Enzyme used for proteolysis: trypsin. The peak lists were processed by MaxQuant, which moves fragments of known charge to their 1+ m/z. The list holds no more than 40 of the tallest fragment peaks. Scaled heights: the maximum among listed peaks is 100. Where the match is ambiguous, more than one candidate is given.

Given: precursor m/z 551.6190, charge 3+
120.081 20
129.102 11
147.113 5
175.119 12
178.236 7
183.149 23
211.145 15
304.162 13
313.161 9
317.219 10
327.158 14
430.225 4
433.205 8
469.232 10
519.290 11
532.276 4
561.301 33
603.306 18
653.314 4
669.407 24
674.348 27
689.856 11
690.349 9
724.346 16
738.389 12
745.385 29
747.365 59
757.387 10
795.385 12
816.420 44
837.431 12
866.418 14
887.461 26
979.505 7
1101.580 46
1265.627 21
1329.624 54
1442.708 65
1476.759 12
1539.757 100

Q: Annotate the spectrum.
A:
mz,ion
175.12,y1
304.16,y2
433.21,y3
532.28,y4
603.31,y5
674.35,y6
745.39,y7
816.42,y8
887.46,y9
1329.62,y13
1442.71,y14
1539.76,y15
211.15,b2
837.43,b8
979.51,b10
1265.63,y13-CH4SO
183.15,a2
653.31,int. PLAM[+15.9949]SH

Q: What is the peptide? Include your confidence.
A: {"LPLAM[+15.9949]SHAAAAAVEER": "99%"}

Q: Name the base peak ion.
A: Assignment for m/z 1539.757: y15, i.e. the last 15 residues (PLAMSHAAAAAVEER), charge 1+.

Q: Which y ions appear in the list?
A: y1, y2, y3, y4, y5, y6, y7, y8, y9, y13, y14 and y15.